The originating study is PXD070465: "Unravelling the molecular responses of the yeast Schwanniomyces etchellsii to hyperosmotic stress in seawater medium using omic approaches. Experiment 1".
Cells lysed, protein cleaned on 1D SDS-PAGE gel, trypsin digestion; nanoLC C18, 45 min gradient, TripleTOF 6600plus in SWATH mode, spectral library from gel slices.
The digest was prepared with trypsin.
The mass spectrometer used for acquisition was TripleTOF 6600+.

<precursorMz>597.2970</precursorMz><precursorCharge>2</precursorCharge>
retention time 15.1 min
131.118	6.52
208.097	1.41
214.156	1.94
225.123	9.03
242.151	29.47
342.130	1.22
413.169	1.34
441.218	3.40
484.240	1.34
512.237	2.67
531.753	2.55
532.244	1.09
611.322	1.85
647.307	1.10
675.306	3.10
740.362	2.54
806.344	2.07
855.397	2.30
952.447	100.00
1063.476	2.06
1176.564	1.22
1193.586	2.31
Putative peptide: IQPDEAVYMK (confidence 0.99)
PTMs: none; Elemental formula: C53H84N12O17S; Calculated mass: 1192.5798 Da; Error: -0.3 ppm; Matched intensity: 91%; Backbone bonds with an ion: 5 of 9; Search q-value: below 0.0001
Assigned peaks: {"214.156": "a2", "225.123": "b2-NH3", "242.151": "b2", "342.130": "internal PDE", "413.169": "internal PDEA", "441.218": "y3", "512.237": "internal PDEAV", "531.753": "y9-H2O 2+", "532.244": "y9-NH3 2+", "611.322": "y5", "740.362": "y6", "855.397": "y7", "952.447": "y8", "1063.476": "y9-NH3", "1193.586": "parent"}